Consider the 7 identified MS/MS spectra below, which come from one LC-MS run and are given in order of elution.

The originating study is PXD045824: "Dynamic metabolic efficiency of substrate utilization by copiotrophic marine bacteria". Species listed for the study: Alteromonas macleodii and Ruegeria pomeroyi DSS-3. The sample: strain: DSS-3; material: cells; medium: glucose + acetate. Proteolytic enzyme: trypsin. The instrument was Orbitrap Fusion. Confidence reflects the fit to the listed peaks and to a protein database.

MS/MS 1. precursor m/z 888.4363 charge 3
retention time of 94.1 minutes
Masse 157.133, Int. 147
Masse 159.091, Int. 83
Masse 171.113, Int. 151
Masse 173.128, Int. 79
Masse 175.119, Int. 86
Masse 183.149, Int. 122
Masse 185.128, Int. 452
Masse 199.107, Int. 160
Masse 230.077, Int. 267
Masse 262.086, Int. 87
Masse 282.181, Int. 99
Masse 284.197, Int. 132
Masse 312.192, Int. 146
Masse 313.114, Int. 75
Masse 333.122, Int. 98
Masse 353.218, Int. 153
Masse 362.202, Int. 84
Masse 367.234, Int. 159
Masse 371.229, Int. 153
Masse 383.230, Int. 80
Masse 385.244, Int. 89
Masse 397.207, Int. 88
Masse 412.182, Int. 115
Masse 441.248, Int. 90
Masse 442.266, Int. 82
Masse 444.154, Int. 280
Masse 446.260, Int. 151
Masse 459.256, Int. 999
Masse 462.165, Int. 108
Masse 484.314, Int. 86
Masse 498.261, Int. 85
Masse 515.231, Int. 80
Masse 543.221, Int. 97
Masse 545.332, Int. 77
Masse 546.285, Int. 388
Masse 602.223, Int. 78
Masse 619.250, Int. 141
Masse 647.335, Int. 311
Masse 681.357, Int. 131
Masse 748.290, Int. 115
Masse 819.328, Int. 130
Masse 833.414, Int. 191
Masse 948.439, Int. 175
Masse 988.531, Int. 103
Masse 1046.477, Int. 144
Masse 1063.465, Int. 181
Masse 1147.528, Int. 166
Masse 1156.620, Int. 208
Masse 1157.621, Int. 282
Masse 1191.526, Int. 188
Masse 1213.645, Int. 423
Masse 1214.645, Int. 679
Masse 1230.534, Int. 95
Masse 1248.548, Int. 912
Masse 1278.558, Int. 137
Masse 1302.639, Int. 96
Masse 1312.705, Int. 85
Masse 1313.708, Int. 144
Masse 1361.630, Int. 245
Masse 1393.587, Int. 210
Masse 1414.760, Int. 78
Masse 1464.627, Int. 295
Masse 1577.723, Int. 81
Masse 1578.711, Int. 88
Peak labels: 362.202 = y4, 459.256 = y5, 546.285 = y6, 647.335 = y7, 833.414 = y8, 948.439 = y9, 1063.465 = y10, 1191.526 = y12, 1248.548 = y13, 1361.630 = y14, 185.128 = b2, 284.197 = b3, 371.229 = b4, 484.314 = b5, 441.248 = y5-H2O, 1230.534 = y13-H2O, 353.218 = b4-H2O, 157.133 = a2, 171.113 = internal-AV, 262.086 = internal-M(+15.99)N, 333.122 = internal-M(+15.99)NA, 159.091 = imm(W)
Best hit: IAVSLAEGTKM(+15.99)NAIGGADDWTSPGGTK, 0.99
Neutral mass: 2662.287 Da
Another precursor seems to contribute: TPIADMTSYDYTLER, 2+, precursor 888.41. Ions: 175.119 = y1, 199.107 = b2, 312.192 = b3, 383.230 = b4, 681.357 = y5, 1046.477 = y8, 1147.528 = y9, 1278.558 = y10, 1393.587 = y11, 1464.627 = y12, 1577.723 = y13

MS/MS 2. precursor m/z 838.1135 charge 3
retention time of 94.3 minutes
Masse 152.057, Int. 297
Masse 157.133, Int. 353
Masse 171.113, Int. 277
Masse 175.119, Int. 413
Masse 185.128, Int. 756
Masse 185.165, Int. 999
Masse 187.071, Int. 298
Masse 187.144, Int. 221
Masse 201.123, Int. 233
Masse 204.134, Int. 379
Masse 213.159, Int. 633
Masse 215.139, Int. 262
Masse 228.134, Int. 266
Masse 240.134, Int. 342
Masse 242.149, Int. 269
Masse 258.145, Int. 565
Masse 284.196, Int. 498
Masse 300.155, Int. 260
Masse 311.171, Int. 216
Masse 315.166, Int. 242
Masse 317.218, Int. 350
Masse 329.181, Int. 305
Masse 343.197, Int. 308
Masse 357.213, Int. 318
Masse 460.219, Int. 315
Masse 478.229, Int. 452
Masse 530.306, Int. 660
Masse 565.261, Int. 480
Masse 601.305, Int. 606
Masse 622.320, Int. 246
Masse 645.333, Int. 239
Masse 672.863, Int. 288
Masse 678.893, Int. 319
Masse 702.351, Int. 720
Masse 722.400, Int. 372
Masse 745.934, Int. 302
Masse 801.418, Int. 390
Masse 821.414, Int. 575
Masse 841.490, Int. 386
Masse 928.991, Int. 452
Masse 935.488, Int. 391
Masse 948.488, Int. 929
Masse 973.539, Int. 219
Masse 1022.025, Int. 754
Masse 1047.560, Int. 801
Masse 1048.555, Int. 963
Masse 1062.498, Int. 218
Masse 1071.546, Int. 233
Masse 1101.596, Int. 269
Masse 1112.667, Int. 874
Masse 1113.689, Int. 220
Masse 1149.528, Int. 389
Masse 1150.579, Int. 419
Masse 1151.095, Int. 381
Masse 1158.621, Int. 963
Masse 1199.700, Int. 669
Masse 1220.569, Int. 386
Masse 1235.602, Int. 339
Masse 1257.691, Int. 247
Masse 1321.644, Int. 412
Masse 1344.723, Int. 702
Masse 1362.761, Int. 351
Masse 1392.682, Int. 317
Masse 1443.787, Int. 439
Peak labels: 175.119 = y1, 530.306 = y5, 645.333 = y6, 973.539 = y9, 1101.596 = y11, 1158.621 = y12, 1257.691 = y13, 1344.723 = y14, 672.863 = y14++, 1443.787 = y15, 722.400 = y15++, 928.991 = y19++, 1022.025 = y21++, 213.159 = b2, 357.213 = b4, 185.165 = a2, 228.134 = internal-GLG, 240.134 = internal-LSG-H2O, 258.145 = internal-LSG, 300.155 = internal-LGE, 329.181 = internal-GASL, 343.197 = internal-VSVG
Best hit: VLSGLGEGNEIVSVGGASLKDGQAVR, 0.99
Neutral mass: 2511.319 Da
Another precursor seems to contribute: GEKYSPSQISAVILGK, 2+, precursor 838.96. Ions: 187.071 = b2, 204.134 = y2, 315.166 = b3, 317.218 = y3, 478.229 = b4, 565.261 = b5, 1112.667 = y11, 1199.700 = y12, 1362.761 = y13

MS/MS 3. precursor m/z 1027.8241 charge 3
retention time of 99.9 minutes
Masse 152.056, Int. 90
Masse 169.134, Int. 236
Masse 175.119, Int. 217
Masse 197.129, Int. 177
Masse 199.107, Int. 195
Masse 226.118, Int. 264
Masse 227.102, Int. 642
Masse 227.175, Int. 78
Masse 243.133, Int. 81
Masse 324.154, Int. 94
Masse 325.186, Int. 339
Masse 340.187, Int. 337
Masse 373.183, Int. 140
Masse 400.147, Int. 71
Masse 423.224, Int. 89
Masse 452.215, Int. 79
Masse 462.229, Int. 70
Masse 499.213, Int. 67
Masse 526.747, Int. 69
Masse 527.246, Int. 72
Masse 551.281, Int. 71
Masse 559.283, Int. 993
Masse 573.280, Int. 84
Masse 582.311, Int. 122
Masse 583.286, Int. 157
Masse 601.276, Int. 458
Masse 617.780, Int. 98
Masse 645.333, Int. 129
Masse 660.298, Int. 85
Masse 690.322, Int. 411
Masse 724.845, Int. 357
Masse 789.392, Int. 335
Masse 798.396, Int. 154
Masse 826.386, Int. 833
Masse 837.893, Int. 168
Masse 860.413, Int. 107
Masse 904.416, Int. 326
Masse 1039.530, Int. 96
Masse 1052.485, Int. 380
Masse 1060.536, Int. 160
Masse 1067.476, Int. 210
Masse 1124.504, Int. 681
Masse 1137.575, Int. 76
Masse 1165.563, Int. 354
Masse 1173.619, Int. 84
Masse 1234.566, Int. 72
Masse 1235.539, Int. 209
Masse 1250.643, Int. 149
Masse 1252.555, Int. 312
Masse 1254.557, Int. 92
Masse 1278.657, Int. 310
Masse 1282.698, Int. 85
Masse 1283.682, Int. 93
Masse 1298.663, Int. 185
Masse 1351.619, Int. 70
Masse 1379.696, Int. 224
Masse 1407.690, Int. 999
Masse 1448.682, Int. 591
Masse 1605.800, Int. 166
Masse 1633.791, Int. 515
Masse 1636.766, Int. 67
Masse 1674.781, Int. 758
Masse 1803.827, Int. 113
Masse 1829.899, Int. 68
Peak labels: 175.119 = y1, 462.229 = y4, 559.283 = y5, 690.322 = y6, 789.392 = y7, 904.416 = y8, 1067.476 = y9, 1124.504 = y10, 1252.555 = y11, 1351.619 = y12, 1448.682 = y13, 724.845 = y13++, 1674.781 = y15, 837.893 = y15++, 1803.827 = y16, 373.183 = b3, 601.276 = b5, 826.386 = b7, 1052.485 = b9, 526.747 = b9++, 1165.563 = b10, 583.286 = b10++, 1278.657 = b11, 1407.690 = b12, 1633.791 = b14, 1829.899 = b16, 1235.539 = y11-NH3, 617.780 = y11-H2O++, 573.280 = a5, 798.396 = a7, 1137.575 = a10, 1379.696 = a12, 1605.800 = a14, 169.134 = internal-PV-CO, 197.129 = internal-PV, 199.107 = internal-EP-CO, 226.118 = internal-PQ, 227.102 = internal-EP, 227.175 = internal-LI, 243.133 = internal-EL, 324.154 = internal-PEP, 325.186 = internal-PVQ, 340.187 = internal-PEL, 423.224 = internal-PEPV, 452.215 = internal-PQPE, 551.281 = internal-PEPVQ, 582.311 = internal-PELIE, 660.298 = internal-PVQGYD, 527.246 = b9++ M+1
Best hit: RSEPMPQPELIEPEPVQGYDVMPGTER, 0.99
Neutral mass: 3080.450 Da

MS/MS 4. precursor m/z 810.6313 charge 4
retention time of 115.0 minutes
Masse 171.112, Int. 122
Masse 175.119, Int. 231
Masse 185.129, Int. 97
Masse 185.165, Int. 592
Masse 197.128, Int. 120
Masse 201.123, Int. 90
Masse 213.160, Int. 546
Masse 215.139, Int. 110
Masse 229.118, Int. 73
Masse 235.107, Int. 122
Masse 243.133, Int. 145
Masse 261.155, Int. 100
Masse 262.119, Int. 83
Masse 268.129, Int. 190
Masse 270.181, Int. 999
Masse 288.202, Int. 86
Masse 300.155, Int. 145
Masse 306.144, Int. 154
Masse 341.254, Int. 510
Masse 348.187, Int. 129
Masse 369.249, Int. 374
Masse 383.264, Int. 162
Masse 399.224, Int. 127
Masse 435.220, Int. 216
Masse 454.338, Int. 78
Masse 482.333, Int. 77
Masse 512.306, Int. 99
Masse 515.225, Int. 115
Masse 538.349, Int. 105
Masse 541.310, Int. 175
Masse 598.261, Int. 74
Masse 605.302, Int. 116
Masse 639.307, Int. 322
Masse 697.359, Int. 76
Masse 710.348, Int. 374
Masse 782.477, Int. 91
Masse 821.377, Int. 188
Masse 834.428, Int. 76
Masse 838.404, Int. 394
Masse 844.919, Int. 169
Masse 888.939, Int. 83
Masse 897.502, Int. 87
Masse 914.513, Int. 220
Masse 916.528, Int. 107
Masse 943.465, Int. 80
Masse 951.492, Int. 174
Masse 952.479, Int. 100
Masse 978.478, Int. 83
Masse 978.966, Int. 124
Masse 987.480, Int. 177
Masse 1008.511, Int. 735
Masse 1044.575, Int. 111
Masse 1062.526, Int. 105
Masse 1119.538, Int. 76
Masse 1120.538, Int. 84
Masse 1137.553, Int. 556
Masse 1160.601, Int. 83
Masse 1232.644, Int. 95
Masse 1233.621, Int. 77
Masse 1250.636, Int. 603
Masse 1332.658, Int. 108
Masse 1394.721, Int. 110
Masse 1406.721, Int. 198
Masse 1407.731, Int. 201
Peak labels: 175.119 = y1, 288.202 = y2, 538.349 = y4, 782.477 = y6, 897.502 = y7, 1044.575 = y8, 1332.658 = y10, 844.919 = y14++, 987.480 = y17++, 235.107 = b2, 306.144 = b3, 978.478 = y17-H2O++, 978.966 = y17-NH3++
Best hit: YAAIDSQSDESVPTSPSTAC(+57.02)QFDMLHLLR, 0.90
Neutral mass: 3238.496 Da
Another precursor seems to contribute: VLGVLEGIQAGFSSGGK, 2+, precursor 809.95. Ions: 213.160 = b2, 261.155 = y3, 270.181 = b3, 348.187 = y4, 369.249 = b4, 435.220 = y5, 482.333 = b5, 639.307 = y7, 710.348 = y8, 838.404 = y9, 951.492 = y10, 1008.511 = y11, 1137.553 = y12, 1250.636 = y13

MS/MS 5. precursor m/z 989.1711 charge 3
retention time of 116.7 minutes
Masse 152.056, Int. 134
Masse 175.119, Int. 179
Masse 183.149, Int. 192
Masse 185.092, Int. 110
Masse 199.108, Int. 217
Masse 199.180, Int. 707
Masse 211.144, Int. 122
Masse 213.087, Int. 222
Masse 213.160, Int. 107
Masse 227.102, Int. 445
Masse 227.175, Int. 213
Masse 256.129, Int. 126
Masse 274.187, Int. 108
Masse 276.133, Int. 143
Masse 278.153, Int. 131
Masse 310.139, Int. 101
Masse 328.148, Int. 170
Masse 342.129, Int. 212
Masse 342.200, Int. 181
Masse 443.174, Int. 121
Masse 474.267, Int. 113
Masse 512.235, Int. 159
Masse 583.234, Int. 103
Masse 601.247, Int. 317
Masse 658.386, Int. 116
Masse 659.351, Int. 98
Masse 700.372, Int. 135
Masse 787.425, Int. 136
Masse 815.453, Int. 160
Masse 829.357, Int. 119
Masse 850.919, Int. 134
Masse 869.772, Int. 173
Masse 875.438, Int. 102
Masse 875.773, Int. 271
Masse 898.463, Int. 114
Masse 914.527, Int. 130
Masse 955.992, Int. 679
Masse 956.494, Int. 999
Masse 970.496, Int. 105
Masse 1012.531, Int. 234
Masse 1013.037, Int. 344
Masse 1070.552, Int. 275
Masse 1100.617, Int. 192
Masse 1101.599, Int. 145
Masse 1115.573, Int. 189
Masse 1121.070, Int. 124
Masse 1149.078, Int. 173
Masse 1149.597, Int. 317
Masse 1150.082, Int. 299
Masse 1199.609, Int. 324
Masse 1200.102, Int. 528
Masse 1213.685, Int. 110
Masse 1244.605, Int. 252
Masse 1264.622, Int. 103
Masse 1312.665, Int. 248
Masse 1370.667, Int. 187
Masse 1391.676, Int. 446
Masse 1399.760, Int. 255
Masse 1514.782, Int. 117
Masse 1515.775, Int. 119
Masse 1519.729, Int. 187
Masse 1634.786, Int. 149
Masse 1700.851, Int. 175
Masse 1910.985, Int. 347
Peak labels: 278.153 = y2, 659.351 = y6, 815.453 = y7, 914.527 = y8, 1100.617 = y9, 1213.685 = y10, 1399.760 = y12, 700.372 = y12++, 1514.782 = y13, 1700.851 = y15, 850.919 = y15++, 1910.985 = y17, 955.992 = y17++, 1012.531 = y18++, 1149.078 = y21++, 1199.609 = y22++, 1312.665 = y24++, 875.438 = y24+++, 227.175 = b2, 342.200 = b3, 898.463 = y16-H2O++, 199.180 = a2, 310.139 = internal-PET-H2O, 328.148 = internal-PET, 342.129 = internal-DPE, 443.174 = internal-DPET, 512.235 = internal-PLGED, 601.247 = internal-PETGTD, 875.773 = y24+++ M+1, 956.494 = y17++ M+1, 1013.037 = y18++ M+1, 1200.102 = y22++ M+1, 1515.775 = y13 M+1
Best hit: IIDPETGTDLPLGEDGELWVRGPQVMK, 0.99
Neutral mass: 2964.491 Da

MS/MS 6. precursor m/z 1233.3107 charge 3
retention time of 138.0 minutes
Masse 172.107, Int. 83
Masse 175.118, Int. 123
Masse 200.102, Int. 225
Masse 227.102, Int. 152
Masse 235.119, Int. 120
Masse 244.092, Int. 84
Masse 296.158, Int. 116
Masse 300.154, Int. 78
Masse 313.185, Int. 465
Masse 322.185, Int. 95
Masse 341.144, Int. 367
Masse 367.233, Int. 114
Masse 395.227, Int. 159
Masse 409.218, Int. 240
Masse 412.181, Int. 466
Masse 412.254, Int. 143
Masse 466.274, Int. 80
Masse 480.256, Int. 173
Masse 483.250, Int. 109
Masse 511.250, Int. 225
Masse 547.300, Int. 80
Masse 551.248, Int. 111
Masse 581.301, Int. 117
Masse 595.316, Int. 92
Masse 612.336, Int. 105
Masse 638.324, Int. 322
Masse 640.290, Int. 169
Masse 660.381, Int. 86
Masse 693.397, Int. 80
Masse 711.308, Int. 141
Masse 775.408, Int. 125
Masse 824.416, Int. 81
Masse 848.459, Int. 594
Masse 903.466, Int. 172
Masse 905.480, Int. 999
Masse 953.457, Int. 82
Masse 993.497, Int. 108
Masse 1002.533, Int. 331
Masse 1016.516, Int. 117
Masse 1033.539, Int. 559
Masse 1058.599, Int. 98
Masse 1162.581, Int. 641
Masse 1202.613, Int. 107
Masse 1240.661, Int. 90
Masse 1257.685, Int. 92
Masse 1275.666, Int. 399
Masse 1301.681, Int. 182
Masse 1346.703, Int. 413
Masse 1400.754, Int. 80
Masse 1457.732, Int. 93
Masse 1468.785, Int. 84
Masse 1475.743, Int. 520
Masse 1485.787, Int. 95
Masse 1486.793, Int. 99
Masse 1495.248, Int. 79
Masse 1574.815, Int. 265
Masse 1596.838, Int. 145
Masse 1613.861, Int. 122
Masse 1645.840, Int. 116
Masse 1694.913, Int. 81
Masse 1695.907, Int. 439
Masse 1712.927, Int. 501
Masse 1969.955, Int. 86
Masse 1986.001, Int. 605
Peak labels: 175.118 = y1, 322.185 = y2, 409.218 = y3, 480.256 = y4, 581.301 = y5, 638.324 = y6, 848.459 = y8, 905.480 = y9, 1033.539 = y10, 1162.581 = y11, 1275.666 = y12, 1346.703 = y13, 1475.743 = y14, 1574.815 = y15, 1645.840 = y16, 1986.001 = y19, 993.497 = y19++, 200.102 = b2, 313.185 = b3, 412.254 = b4, 612.336 = b6, 1058.599 = b10, 1257.685 = b12, 1613.861 = b15, 1712.927 = b16, 1016.516 = y10-NH3, 1457.732 = y14-H2O, 296.158 = b3-NH3, 395.227 = b4-NH3, 693.397 = b7-H2O, 1240.661 = b12-NH3, 1468.785 = b14-NH3, 1596.838 = b15-NH3, 1694.913 = b16-H2O, 1695.907 = b16-NH3, 172.107 = a2, 227.102 = internal-PE, 235.119 = internal-PH, 244.092 = internal-DQ, 300.154 = internal-VAE, 341.144 = internal-PEN, 412.181 = internal-PENA, 511.250 = internal-PENAV, 547.300 = internal-PHLAQ, 640.290 = internal-PENAVE, 660.381 = internal-PHLAQI
Best hit: QALVAEVPHLAQIDQVPENAVEALEQGPLGTASFR, 0.99
Neutral mass: 3696.910 Da

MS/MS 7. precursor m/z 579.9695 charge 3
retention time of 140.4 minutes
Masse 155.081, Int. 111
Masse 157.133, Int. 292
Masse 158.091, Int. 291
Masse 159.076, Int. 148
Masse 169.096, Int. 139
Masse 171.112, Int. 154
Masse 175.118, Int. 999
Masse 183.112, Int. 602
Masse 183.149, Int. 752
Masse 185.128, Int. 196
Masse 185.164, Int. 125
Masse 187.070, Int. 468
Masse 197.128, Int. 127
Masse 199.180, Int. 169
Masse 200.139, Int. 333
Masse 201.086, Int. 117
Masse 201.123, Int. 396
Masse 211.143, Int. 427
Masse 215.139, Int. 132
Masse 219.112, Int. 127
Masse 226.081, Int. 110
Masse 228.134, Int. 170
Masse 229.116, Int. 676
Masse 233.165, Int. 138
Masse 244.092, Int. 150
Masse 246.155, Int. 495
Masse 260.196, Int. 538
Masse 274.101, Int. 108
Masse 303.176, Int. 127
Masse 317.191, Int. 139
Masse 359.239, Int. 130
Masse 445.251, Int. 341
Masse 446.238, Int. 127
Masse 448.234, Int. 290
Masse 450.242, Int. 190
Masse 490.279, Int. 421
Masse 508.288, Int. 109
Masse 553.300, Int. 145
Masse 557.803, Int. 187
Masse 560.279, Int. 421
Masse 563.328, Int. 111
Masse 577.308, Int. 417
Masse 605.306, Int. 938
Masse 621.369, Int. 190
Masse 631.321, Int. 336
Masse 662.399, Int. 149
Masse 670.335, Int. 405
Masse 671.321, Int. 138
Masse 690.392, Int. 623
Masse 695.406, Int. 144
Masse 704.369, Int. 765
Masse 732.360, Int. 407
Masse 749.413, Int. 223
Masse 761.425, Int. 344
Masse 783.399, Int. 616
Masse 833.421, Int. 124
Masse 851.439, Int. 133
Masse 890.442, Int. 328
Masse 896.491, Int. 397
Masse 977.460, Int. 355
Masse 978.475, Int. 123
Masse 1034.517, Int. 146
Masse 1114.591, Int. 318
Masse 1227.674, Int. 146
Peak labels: 175.118 = y1, 246.155 = y2, 359.239 = y3, 490.279 = y4, 605.306 = y5, 704.369 = y6, 833.421 = y7, 890.442 = y8, 977.460 = y9, 577.308 = b5, 690.392 = b6, 761.425 = b7, 1034.517 = b10, 158.091 = y1-NH3, 732.360 = y14-NH3++, 560.279 = b5-NH3, 662.399 = a6, 274.101 = internal-SGE
Best hit: TRFTALASGEVDMLAR, 0.99
Neutral mass: 1736.887 Da